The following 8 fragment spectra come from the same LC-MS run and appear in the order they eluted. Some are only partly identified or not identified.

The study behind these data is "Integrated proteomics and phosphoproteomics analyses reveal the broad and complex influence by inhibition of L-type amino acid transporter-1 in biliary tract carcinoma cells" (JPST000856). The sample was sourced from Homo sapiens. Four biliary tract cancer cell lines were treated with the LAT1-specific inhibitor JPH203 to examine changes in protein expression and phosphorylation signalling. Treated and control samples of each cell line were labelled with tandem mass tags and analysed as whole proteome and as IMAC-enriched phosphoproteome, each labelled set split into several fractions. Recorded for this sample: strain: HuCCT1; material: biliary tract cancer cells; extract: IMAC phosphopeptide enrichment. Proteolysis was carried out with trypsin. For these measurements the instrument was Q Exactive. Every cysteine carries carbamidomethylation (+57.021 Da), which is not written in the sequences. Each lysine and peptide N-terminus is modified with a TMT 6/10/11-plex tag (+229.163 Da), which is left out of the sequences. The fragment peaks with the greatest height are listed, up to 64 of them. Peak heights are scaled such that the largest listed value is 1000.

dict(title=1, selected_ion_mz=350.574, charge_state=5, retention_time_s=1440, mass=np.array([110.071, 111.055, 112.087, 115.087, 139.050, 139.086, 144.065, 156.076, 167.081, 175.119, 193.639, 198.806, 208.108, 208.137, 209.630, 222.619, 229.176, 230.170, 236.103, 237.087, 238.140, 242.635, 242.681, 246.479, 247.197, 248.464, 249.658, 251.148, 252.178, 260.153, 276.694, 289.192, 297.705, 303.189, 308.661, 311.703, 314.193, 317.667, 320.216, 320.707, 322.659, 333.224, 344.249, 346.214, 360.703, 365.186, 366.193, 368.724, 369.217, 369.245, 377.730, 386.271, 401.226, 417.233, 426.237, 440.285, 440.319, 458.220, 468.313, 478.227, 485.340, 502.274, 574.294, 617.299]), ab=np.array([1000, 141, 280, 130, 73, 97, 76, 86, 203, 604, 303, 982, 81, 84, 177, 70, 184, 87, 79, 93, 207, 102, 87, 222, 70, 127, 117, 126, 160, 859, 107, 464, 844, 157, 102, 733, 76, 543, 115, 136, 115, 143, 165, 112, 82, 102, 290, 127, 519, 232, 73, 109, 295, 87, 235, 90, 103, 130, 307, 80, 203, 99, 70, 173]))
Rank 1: RVHNN(deam)S(ph)PDTSRR (likely, 65%); or RVHN(deam)NS(ph)PDTSRR (unlikely, 20%)
Explained peaks (best match): 110.071 Imm-H, 112.087 Imm-R-NH3, 175.119 y1, 193.639 b1++, 208.137 b3+++, 209.630 y3++, 230.170 intact tag, 251.148 y4-H2O++, 260.153 y4++, 303.189 b3-NH3++, 308.661 y5-H2O++, 311.703 b3++, 314.193 y2-NH3, 317.667 y5++, 366.193 y6++, 368.724 b4++, 386.271 b1, 401.226 y3-NH3, 417.233 b5-H2O++, 426.237 b5++, 458.220 y8-H3PO4++, 468.313 b2-NH3, 485.340 b2, 502.274 y4-NH3, 617.299 y5-NH3

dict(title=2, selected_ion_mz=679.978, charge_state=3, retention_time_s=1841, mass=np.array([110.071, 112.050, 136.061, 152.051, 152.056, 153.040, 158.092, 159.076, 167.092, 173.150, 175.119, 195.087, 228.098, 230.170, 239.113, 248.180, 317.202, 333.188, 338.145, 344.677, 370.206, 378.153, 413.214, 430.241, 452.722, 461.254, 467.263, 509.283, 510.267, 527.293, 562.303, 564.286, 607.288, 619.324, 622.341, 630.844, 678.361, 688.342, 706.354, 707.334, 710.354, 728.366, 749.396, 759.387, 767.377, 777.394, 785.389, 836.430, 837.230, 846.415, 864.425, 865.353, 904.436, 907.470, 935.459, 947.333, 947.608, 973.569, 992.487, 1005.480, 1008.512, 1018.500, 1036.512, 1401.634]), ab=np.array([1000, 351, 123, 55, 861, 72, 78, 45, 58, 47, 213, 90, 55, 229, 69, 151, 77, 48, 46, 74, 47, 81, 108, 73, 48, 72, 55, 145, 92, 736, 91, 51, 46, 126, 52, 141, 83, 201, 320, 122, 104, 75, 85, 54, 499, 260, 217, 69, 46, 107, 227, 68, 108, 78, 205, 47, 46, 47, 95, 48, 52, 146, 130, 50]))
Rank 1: SSGTGSASATHGGGS(ph)PPGTR (confident, 99%)
Calculated mass: 2036.9116 Da
Bond coverage: 14 of 19
Peptide ends: one end was not made by the enzyme
Residues the ladder does not order: S2-G3, G12-S15, G18-T19
Explained peaks: 110.071 Imm-H, 158.092 y1-NH3, 159.076 internal GT, 167.092 internal HG-CO, 175.119 y1, 195.087 internal HG, 230.170 intact tag, 239.113 internal TH, 317.202 b1, 333.188 y3, 413.214 y4-NH3, 430.241 y4, 452.722 y10-H3PO4++, 461.254 b3, 509.283 y5-H2O, 510.267 y5-NH3, 527.293 y5, 562.303 b4, 619.324 b5, 678.361 a6, 688.342 b6-H2O, 706.354 b6, 707.334 b15-H3PO4++, 710.354 y8-H3PO4, 749.396 a7, 759.387 b7-H2O, 767.377 y9-H3PO4, 777.394 b7, 836.430 a8, 846.415 b8-H2O, 864.425 b8, 865.353 y9, 904.436 y10-H3PO4, 907.470 a9, 935.459 b9, 1005.480 y11-H3PO4, 1008.512 a10, 1018.500 b10-H2O, 1036.512 b10

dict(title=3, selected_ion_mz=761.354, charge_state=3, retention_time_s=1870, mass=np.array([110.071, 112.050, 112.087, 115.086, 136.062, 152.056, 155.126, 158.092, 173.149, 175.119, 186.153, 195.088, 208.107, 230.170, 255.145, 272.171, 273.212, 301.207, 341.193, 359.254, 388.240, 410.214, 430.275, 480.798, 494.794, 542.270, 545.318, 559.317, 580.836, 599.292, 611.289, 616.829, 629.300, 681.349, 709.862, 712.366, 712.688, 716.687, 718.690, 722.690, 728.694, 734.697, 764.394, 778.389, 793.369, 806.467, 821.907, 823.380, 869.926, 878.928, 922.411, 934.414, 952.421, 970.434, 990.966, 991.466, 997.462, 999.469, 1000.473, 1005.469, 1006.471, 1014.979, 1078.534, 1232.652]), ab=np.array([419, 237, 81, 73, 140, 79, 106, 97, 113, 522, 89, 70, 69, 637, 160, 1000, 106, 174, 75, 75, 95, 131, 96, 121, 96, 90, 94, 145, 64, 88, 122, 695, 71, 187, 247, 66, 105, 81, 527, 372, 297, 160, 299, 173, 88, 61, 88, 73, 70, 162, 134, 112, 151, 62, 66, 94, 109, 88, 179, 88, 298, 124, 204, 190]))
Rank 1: ASKNEEDEGHSNSS(ph)PR (confident, 98%)
Calculated mass: 2281.0378 Da
Bond coverage: 13 of 15
Peptide ends: one end was not made by the enzyme
Residues the ladder does not order: K3-N4, S13-S14
Explained peaks: 110.071 Imm-H, 112.087 Imm-R-NH3, 158.092 y1-NH3, 175.119 y1, 195.088 internal GH, 230.170 intact tag, 255.145 y2-NH3, 272.171 y2, 273.212 a1, 301.207 b1, 341.193 y3-H3PO4, 388.240 b2, 430.275 b4++, 494.794 b5++, 542.270 y5-H3PO4, 559.317 b6++, 616.829 b7++, 629.300 y6-H3PO4, 681.349 b8++, 709.862 b9++, 728.694 parent-H3PO4+++, 778.389 b10++, 821.907 b11++, 823.380 y8-H3PO4, 869.926 b12-H2O++, 878.928 b12++, 952.421 y9-H3PO4, 1232.652 b7

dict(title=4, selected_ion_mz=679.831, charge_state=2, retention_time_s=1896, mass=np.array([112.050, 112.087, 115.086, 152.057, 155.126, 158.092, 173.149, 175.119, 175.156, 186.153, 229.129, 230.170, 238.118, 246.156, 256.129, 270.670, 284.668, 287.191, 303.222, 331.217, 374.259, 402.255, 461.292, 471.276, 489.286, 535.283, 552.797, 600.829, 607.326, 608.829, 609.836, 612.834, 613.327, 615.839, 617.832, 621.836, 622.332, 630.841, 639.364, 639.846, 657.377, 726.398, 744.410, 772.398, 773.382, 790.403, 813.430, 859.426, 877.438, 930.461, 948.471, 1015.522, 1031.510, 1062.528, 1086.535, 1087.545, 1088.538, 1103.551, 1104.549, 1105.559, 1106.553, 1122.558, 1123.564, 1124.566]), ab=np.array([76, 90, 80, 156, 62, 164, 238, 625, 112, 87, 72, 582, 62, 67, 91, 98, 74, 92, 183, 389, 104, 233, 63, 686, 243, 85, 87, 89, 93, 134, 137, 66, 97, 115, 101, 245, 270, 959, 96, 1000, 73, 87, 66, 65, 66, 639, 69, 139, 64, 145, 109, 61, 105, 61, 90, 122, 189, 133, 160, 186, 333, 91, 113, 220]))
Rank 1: TAS(ph)PASSTTAR (probable, 90%); or TASPAS(ph)STTAR (unlikely, 5%)
Same sequence; the site is what is uncertain.
Calculated mass: 1357.6442 Da
Bond coverage: 6 of 10
Peptide ends: one end was not made by the enzyme
Residues the ladder does not order: P4-S6, S7-T9
Explained peaks (best match): 112.087 Imm-R-NH3, 158.092 y1-NH3, 175.119 y1, 229.129 y2-NH3, 230.170 intact tag, 238.118 internal PAS-H2O, 246.156 y2, 256.129 internal PAS, 303.222 a1, 331.217 b1, 374.259 a2, 402.255 b2, 471.276 b3-H3PO4, 535.283 y5, 630.841 parent-H3PO4++, 639.364 b5-H3PO4, 726.398 b6-H3PO4, 772.398 y8-H2O, 773.382 y8-NH3, 790.403 y8, 813.430 b7-H3PO4, 859.426 y9-H3PO4, 930.461 y10-H3PO4, 1015.522 b9-H3PO4

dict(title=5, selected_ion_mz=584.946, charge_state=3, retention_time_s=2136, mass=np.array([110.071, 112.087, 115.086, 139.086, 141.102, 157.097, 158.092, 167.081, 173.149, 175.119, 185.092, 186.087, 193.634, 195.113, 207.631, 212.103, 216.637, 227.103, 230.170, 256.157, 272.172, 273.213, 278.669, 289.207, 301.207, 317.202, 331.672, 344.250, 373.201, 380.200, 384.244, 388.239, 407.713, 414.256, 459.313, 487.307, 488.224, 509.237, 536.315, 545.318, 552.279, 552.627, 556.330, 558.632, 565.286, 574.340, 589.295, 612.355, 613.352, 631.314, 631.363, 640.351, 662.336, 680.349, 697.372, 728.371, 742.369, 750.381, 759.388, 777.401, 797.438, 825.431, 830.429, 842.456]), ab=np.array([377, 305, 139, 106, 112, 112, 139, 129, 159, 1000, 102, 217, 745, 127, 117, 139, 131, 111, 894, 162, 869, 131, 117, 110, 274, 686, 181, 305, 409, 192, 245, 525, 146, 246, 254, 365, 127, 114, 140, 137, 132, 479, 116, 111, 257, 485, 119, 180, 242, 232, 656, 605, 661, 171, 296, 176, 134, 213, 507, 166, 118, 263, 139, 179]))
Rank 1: SPPEGQAPPSHS(ph)PR (probable, 90%); or SPPEGQAPPS(ph)HSPR (unlikely, 10%)
Same sequence; the site is what is uncertain.
Calculated mass: 1751.8195 Da
Bond coverage: 7 of 13
Peptide ends: one end was not made by the enzyme
Residues the ladder does not order: P3-E4, A7-S12
Explained peaks (best match): 110.071 Imm-H, 112.087 Imm-R-NH3, 158.092 y1-NH3, 175.119 y1, 230.170 intact tag, 272.172 y2, 289.207 a1, 317.202 b1, 331.672 y6-H3PO4++, 380.200 y7-H3PO4++, 414.256 b2, 509.237 internal PPEGQ, 565.286 y5-H3PO4, 612.355 a4, 640.351 b4, 662.336 y6-H3PO4, 697.372 b5, 759.388 y7-H3PO4, 797.438 a6, 825.431 b6, 830.429 y8-H3PO4

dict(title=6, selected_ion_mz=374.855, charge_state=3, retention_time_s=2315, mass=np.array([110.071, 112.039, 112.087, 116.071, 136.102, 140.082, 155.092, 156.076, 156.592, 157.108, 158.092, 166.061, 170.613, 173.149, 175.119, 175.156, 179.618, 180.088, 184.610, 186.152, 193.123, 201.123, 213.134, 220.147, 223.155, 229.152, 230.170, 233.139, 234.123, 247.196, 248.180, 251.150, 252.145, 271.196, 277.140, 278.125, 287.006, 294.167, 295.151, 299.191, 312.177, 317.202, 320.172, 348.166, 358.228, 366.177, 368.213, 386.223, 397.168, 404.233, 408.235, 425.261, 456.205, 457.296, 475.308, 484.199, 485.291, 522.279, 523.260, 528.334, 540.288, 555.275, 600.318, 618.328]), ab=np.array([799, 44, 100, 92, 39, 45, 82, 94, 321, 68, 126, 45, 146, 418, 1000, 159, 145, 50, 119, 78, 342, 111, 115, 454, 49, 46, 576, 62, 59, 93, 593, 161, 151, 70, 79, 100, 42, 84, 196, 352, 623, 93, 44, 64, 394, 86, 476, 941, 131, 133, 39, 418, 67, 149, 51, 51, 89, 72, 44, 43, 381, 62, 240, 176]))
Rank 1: S(ph)SVDLHR (possible, 55%); or SS(ph)VDLHR (possible, 45%)
Same sequence; the site is what is uncertain.
Explained peaks (best match): 110.071 Imm-H, 112.087 Imm-R-NH3, 156.592 y2++, 157.108 y1-H2O, 158.092 y1-NH3, 175.119 y1, 213.134 y3++, 223.155 internal LH-CO, 230.170 intact tag, 251.150 internal LH, 294.167 y2-H2O, 295.151 y2-NH3, 312.177 y2, 366.177 internal DLH, 386.223 b2-H3PO4, 397.168 b1, 408.235 y3-NH3, 425.261 y3, 456.205 a2, 484.199 b2, 485.291 b3-H3PO4, 522.279 y4-H2O, 523.260 y4-NH3, 540.288 y4, 555.275 a3, 600.318 b4-H3PO4

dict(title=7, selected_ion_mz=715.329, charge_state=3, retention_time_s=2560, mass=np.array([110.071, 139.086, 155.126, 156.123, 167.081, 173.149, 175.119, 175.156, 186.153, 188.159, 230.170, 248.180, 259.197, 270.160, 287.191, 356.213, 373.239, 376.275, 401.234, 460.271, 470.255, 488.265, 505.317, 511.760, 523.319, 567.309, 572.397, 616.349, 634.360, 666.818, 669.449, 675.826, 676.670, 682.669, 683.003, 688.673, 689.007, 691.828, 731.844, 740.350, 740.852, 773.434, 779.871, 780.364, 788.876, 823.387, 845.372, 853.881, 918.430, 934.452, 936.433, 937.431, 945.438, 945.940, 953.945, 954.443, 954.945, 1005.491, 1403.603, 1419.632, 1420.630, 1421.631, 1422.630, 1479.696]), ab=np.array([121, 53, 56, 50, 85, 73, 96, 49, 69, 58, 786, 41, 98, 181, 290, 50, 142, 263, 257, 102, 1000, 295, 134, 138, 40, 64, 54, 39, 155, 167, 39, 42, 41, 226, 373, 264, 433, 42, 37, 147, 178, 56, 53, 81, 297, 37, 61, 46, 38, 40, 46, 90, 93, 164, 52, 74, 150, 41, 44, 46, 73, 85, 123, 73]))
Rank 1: GNS(ph)PPSSGEACREEK selected as M+1 (unlikely, 30%); or GNSPPS(ph)SGEACREEK selected as M+1 (unlikely, 30%); or GNSPPSS(ph)GEACREEK selected as M+1 (unlikely, 25%)
Same sequence; the site is what is uncertain.
Explained peaks (best match): 230.170 intact tag, 259.197 a1, 287.191 b1, 373.239 a2, 376.275 y1, 401.234 b2, 470.255 b3-H3PO4, 505.317 y2, 567.309 b4-H3PO4, 616.349 y3-H2O, 634.360 y3, 773.434 y4-NH3, 779.871 y12-NH3++

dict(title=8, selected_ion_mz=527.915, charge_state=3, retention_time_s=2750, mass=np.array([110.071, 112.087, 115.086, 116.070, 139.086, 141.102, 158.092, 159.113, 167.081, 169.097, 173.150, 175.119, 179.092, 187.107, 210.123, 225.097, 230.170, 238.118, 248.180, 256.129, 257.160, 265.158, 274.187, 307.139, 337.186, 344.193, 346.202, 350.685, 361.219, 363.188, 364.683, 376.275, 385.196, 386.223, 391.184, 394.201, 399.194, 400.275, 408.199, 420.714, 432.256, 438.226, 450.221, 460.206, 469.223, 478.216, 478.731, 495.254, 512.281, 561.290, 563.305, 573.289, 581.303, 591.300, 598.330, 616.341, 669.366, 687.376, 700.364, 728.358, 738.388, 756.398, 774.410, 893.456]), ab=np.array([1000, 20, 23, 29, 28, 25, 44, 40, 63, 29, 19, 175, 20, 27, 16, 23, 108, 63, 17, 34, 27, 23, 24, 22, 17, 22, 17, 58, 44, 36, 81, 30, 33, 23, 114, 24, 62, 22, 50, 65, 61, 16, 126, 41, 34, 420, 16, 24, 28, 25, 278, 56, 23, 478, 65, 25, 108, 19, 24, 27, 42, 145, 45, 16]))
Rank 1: CSLHS(ph)ASPASVR selected as M+1 (possible, 60%); or CSLHSAS(ph)PASVR selected as M+1 (unlikely, 35%)
Same sequence; the site is what is uncertain.
Explained peaks (best match): 110.071 Imm-H, 112.087 Imm-R-NH3, 158.092 y1-NH3, 175.119 y1, 230.170 intact tag, 238.118 internal ASP-H2O, 256.129 internal ASP, 257.160 y2-NH3, 265.158 y5++, 274.187 y2, 344.193 y7++, 361.219 y3, 432.256 y4, 512.281 y5-NH3, 598.330 y6-H2O, 616.341 y6, 669.366 y7-H2O, 687.376 y7, 756.398 y8-H3PO4, 893.456 y9-H3PO4